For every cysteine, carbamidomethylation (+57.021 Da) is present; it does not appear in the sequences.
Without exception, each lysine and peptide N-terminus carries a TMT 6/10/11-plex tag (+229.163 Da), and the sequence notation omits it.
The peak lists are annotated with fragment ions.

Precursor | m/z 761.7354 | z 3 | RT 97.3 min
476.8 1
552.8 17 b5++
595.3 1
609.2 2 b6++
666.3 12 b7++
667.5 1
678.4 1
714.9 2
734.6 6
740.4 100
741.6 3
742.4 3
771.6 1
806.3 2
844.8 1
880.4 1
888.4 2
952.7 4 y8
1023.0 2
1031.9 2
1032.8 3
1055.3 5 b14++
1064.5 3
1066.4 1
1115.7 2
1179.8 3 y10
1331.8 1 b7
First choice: IKECDINPLM[+15.9949]AYADR
ID confidence: 99%
Monoisotopic mass: 2282.1805 Da | Error: +1.7 ppm | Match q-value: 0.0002 | From protein: Acetyl-CoA synthetase (PAPYR_6378, A0ABQ8UIG0) | Organism: Paratrimastix pyriformis

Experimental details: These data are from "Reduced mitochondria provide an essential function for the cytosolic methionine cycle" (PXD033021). The biological material was derived from Paratrimastix pyriformis. Experimental condition: material: cells; tmt channels: differential centrifugation subcellular fractions (LOPIT). Digest: trypsin. Acquired on Orbitrap Fusion with CID. Expect fragment mass errors of up to 0.5 m/z.